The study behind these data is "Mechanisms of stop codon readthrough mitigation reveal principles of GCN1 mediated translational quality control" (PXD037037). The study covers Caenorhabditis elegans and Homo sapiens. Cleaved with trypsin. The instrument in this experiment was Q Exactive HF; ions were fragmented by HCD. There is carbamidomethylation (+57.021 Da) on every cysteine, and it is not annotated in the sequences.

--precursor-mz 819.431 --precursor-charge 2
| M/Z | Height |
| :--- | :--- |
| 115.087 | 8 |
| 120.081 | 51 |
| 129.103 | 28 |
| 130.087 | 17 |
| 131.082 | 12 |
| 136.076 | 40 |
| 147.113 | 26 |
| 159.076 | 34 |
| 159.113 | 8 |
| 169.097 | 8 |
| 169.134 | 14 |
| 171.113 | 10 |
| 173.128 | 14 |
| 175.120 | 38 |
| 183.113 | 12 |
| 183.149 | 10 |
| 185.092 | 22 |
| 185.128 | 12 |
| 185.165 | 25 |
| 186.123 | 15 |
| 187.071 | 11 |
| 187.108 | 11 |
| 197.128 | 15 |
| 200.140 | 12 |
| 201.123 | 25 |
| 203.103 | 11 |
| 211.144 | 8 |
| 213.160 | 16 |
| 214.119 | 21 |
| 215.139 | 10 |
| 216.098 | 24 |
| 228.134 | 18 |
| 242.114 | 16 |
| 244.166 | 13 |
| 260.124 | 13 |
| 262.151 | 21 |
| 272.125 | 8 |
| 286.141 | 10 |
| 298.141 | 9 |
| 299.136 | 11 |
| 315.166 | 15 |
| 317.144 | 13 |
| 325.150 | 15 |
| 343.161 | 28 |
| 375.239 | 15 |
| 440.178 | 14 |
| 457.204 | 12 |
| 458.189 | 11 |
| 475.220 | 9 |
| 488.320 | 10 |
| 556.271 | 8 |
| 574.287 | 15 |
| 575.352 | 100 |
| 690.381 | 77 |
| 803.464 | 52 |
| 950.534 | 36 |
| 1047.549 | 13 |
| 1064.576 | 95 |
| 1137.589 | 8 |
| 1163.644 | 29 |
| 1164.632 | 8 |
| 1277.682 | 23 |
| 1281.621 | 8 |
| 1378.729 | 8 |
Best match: SATTNVNFLN[Deamidated]SIISR
Estimated confidence: 0.99
Calculated monoisotopic mass: 1636.8420 Da
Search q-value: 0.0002
Organism: Caenorhabditis elegans
Neutral mass: 1636.847 Da
Stretches of unproven order: S1-A2
Marked peaks: 175.120 (y1) | 262.151 (y2) | 375.239 (y3) | 488.320 (y4) | 575.352 (y5) | 690.381 (y6) | 803.464 (y7) | 950.534 (y8) | 1064.576 (y9) | 1163.644 (y10) | 1277.682 (y11) | 1378.729 (y12) | 159.076 (b2) | 260.124 (b3) | 475.220 (b5) | 574.287 (b6) | 1047.549 (y9-NH3) | 242.114 (b3-H2O) | 343.161 (b4-H2O) | 457.204 (b5-H2O) | 458.189 (b5-NH3) | 556.271 (b6-H2O) | 131.082 (a2) | 173.128 (internal SI-CO) | 183.113 (internal SI-H2O) | 185.092 (internal TT-H2O) | 186.123 (internal NV-CO) | 201.123 (internal SI) | 203.103 (internal TT) | 214.119 (internal NV) | 216.098 (internal TN) | 299.136 (internal TTN-H2O) | 315.166 (internal TNV) | 317.144 (internal TTN) | 120.081 (imm F)